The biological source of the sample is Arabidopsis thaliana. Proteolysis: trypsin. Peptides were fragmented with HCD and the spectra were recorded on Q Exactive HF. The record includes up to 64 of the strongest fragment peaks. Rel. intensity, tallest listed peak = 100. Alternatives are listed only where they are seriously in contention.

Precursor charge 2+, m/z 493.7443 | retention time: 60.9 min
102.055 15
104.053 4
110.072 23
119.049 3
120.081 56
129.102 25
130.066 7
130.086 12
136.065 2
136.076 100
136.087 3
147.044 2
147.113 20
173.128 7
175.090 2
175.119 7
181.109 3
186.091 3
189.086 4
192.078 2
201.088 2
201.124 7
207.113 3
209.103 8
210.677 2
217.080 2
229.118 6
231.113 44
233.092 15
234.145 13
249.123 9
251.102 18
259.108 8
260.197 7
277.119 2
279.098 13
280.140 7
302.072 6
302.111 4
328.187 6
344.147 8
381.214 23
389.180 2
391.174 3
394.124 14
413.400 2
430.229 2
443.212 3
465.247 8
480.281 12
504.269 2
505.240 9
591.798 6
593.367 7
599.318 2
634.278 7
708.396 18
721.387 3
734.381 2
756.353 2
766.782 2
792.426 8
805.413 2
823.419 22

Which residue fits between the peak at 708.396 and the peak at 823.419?
Measured gap 115.023 versus residue mass 115.027: a match to aspartate (D).

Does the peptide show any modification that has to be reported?
Modifications to report: none.

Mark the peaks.
120.081: immonium F
129.102: y1-H2O+
130.086: y1-NH3+
136.076: immonium Y
147.113: y1+
201.124: internal-DI-CO
229.118: internal-DI
234.145: y2+
251.102: a2+
279.098: b2+
328.187: internal-DIV
344.147: internal-DDI
381.214: y3+
394.124: b3+
443.212: internal-DDIV
480.281: y4+
593.367: y5+
708.396: y6+
805.413: y7-H2O+
823.419: y7+

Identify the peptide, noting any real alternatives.
YDDIVFSK 99%

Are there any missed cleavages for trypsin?
Missed sites: 0.

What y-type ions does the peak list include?
y1, y2, y3, y4, y5, y6 and y7.